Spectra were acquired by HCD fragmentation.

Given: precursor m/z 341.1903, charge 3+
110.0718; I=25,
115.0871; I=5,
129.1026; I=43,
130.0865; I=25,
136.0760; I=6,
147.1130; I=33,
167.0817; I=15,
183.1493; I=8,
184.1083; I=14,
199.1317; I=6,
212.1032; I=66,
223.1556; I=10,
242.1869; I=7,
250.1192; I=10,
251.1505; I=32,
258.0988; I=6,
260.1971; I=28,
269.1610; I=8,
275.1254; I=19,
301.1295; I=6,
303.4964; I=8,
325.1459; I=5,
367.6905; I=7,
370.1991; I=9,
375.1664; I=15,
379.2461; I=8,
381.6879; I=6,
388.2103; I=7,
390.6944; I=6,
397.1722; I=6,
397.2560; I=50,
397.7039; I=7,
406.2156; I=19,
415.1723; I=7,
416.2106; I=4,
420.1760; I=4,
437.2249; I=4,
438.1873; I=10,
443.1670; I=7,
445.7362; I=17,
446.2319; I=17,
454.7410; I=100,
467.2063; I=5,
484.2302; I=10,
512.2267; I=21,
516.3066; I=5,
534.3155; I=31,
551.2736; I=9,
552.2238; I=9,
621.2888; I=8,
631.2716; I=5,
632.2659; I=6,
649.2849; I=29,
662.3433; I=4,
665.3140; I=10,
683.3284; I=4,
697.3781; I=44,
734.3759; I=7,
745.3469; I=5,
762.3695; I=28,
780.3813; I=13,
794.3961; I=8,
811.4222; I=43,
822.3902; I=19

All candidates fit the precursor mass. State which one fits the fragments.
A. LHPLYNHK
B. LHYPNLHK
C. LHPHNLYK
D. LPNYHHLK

It's D: LPNYHHLK.

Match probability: 0.99
Fragment matches: 110.0718: imm(H); 129.1026: y1-H2O; 130.0865: y1-NH3; 136.0760: imm(Y); 147.1130: y1; 183.1493: a2; 184.1083: int. PN-CO; 199.1317: y3(2+); 212.1032: int. PN; 223.1556: int. HL-CO; 242.1869: y2-H2O; 251.1505: int. HL; 260.1971: y2; 275.1254: int. HH; 301.1295: int. YH; 303.4964: y7(3+); 375.1664: int. PNY; 379.2461: y3-H2O; 381.6879: b6(2+); 388.2103: int. HHL; 397.2560: y3; 397.7039: y6-NH3(2+); 406.2156: y6(2+); 415.1723: int. NYH; 438.1873: int. YHH; 446.2319: y7-NH3(2+); 454.7410: y7(2+); 512.2267: int. PNYH; 516.3066: y4-H2O; 534.3155: y4; 551.2736: int. YHHL; 649.2849: int. PNYHH; 697.3781: y5; 734.3759: a6; 745.3469: b6-NH3; 762.3695: b6; 794.3961: y6-NH3; 811.4222: y6